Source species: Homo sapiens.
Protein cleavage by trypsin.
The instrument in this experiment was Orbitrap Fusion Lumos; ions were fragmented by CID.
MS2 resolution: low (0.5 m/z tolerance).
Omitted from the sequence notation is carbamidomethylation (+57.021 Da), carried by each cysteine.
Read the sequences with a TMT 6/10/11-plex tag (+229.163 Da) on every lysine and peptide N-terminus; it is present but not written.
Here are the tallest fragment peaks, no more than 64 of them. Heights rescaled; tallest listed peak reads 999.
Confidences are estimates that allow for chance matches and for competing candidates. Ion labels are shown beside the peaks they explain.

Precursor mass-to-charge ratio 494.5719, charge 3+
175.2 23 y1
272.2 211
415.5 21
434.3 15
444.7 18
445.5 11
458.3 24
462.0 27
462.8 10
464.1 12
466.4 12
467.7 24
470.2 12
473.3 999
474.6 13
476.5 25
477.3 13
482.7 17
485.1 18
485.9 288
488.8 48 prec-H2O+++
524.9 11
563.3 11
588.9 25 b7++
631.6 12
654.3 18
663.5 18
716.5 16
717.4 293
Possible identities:
#1 QREM(ox)EEQMR, 0.98
Modifications: oxidation on M4 | Elemental formula: C55[13C]4H101N18[15N]O21S2 | Calculated monoisotopic mass: 1480.6965 Da | Precursor mass error: -1.8 ppm | Bond coverage: 2 of 8 | Source protein: Splicing factor, proline- and glutamine-rich (SFPQ, P23246) | Protein positions: 582-590 | Measured neutral mass: 1480.694 Da | Residues whose order the peaks leave open: Q1-Q7